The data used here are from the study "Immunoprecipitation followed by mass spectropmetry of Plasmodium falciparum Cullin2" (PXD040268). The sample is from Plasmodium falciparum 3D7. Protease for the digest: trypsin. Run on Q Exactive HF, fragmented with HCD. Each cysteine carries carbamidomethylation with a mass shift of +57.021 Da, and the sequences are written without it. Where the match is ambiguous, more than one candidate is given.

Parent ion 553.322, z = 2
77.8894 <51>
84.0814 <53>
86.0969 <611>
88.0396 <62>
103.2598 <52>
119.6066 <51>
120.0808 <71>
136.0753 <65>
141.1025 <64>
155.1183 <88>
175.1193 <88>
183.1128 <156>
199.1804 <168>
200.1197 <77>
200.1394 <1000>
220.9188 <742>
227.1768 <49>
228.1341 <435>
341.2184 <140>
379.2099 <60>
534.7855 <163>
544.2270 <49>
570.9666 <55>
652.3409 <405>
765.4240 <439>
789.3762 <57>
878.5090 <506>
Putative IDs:
1. NILISSVFGR 98%
Matched intensity: 69%
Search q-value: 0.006
Protein match: Kelch domain-containing protein, putative (PF3D7_1468100, Q8IKF6)
Neutral mass: 1104.629 Da
Residues whose order the peaks leave open: N1-I2, S5-V7, F8-G9
Matched peaks: {"immonium L/I": 86.10, "immonium F": 120.08, "y1": 175.12, "IL-CO internal": 199.18, "a2": 200.14, "IL internal": 227.18, "b2": 228.13, "b3": 341.22, "y3": 379.21, "y6": 652.34, "y7": 765.42, "y8": 878.51}